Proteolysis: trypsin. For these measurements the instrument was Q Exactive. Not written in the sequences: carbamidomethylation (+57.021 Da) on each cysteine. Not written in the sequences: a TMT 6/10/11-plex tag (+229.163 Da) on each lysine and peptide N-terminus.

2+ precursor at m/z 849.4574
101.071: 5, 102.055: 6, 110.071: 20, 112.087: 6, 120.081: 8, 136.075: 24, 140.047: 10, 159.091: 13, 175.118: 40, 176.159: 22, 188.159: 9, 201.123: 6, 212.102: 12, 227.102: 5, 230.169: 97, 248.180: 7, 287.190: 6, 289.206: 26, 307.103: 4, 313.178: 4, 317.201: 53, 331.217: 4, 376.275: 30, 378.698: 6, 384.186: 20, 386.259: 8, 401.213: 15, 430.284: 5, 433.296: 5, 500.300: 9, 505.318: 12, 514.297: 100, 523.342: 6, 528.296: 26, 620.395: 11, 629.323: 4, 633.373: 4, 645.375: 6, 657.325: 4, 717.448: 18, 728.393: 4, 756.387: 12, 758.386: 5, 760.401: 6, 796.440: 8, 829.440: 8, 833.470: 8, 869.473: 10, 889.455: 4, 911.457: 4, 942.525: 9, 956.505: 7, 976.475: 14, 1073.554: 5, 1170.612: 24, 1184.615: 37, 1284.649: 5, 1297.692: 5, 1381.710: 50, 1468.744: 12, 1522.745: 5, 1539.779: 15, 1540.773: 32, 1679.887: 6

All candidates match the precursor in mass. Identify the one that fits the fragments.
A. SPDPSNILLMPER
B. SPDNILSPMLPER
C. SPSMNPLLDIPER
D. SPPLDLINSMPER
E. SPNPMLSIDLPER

Option E: SPNPMLSIDLPER. The b and y ions that match come to 6 for A, 10 for B, 10 for C, 6 for D and 17 for E.

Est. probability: 99%
Fragment matches: y1 = 175.118, y3 = 401.213, y4 = 514.297, y5 = 629.323, y7 = 829.440, y8 = 942.525, y9 = 1073.554, y10 = 1170.612, y11 = 1284.649, y12 = 1381.710, b1 = 317.201, b3 = 528.296, b5 = 756.387, b6 = 869.473, b7 = 956.505, b9 = 1184.615, b10 = 1297.692, y3-NH3 = 384.186, a1 = 289.206, a2 = 386.259, a3 = 500.300, a5 = 728.393, int LS = 201.123, int PN = 212.102, int PE = 227.102, int PMLSID = 657.325, imm(E) = 102.055, imm(R-NH3) = 112.087, intact tag = 230.169